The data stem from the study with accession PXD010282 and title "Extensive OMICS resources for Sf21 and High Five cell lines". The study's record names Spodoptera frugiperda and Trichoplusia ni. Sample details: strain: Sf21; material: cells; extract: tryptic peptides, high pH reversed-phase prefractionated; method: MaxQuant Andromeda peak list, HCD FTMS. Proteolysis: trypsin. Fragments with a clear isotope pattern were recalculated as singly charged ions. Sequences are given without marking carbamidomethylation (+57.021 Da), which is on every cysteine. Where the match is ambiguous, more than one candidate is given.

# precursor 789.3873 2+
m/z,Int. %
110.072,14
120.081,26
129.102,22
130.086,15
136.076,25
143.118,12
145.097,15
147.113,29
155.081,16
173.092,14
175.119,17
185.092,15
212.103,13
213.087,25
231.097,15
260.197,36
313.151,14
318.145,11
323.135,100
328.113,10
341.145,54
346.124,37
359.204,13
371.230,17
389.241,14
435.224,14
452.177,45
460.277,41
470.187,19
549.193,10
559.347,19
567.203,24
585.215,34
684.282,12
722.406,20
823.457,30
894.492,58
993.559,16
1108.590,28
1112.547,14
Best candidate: [-17.0265]-QGATEDVATYVAELK - confident, 99%
Mods: cyclisation to pyroglutamate on the N-terminus | Calculated monoisotopic mass: 1576.7621 Da | Intensity explained: 86% | Bonds covered: 11 of 14
Peak assignments:
y1-18	129.102
y1-17	130.086
Y immonium	136.076
internal-AT-28	145.097
y1	147.113
internal-AT-18	155.081
internal-AT	173.092
a3	212.103
internal-TE-18	213.087
internal-TE	231.097
y2	260.197
a4	313.151
b4-18	323.135
internal-TED-18	328.113
b4	341.145
internal-TED	346.124
y3-18	371.230
y3	389.241
internal-VATY	435.224
b5-18	452.177
y4	460.277
b5	470.187
y5	559.347
b6-18	567.203
b6	585.215
b7	684.282
y6	722.406
y7	823.457
y8	894.492
y9	993.559
y10	1108.590